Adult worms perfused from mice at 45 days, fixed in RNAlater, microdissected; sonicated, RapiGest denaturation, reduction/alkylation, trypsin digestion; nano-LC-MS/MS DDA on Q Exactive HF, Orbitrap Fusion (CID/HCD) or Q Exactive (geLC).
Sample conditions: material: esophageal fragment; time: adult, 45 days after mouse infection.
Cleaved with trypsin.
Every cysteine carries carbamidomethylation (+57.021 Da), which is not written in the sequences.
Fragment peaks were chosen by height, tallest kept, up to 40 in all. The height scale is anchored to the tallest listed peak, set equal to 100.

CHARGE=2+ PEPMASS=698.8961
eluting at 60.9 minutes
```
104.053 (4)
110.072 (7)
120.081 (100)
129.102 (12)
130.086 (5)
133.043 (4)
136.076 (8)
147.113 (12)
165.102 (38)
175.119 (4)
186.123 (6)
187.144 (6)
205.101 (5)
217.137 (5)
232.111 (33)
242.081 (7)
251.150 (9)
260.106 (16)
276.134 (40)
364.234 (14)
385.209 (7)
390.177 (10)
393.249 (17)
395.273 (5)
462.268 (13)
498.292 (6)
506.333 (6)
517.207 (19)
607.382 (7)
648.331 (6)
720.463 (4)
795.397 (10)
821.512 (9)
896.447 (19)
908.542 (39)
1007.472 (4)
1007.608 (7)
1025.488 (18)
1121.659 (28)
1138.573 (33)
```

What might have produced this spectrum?
FQNVSTLTIFVK
Confidence: very strong, 99%

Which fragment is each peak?
120.081 -> Imm-F, 129.102 -> y1-H2O, 130.086 -> y1-NH3, 147.113 -> y1, 276.134 -> b2, 390.177 -> b3, 393.249 -> y3, 506.333 -> y4, 607.382 -> y5, 720.463 -> y6, 821.512 -> y7, 908.542 -> y8, 1007.608 -> y9, 1121.659 -> y10
Probably co-isolated: CVLETFADSLSR (2+), giving 175.119 -> y1, 260.106 -> b2, 462.268 -> y4, 648.331 -> y6, 795.397 -> y7, 896.447 -> y8, 1025.488 -> y9, 1138.573 -> y10